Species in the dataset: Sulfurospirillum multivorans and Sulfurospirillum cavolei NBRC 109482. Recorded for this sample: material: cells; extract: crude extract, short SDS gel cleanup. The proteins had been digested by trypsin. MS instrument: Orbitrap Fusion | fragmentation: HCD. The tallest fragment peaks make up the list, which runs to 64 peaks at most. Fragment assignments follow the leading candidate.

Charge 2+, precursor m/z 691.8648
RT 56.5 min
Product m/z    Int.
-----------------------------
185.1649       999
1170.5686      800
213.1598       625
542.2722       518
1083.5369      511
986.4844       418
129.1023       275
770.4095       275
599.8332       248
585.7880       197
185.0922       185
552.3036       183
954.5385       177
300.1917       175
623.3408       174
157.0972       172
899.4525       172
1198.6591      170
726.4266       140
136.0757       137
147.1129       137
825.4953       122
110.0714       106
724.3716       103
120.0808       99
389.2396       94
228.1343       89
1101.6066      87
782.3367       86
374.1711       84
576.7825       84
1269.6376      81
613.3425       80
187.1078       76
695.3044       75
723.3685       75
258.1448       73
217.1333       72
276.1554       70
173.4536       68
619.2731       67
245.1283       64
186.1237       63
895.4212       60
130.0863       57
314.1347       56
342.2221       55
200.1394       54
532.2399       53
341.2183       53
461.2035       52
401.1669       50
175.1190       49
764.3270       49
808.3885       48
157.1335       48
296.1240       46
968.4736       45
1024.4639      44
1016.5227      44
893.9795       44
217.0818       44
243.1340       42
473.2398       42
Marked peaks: 120.0808: immonium F; 129.1023: y1-18; 130.0863: y1-17; 136.0757: immonium Y; 147.1129: y1; 157.0972: internal SP-28; 185.0922: internal SP; 185.1649: a2; 187.1078: internal VS; 213.1598: b2; 217.0818: internal SE; 243.1340: internal LE; 258.1448: y2-18; 276.1554: y2; 296.1240: internal PSE-18; 300.1917: b3; 314.1347: internal PSE; 389.2396: y3; 401.1669: internal SPSE; 461.2035: internal PSEF; 532.2399: internal PSEFA; 542.2722: y9(2+); 552.3036: y4; 576.7825: y10-18(2+); 585.7880: y10(2+); 623.3408: y5; 695.3044: internal PSEFAY; 770.4095: y6; 899.4525: y7; 968.4736: y8-18; 986.4844: y8; 1083.5369: y9; 1170.5686: y10; 1269.6376: y11
Sequence: IVSPSEFAYLEK (confidence 99%)
PTMs: none
Mass error: +1.5 ppm
Share of listed intensity explained: 74%
Bonds covered: 11 of 11
Measured neutral mass: 1381.715 Da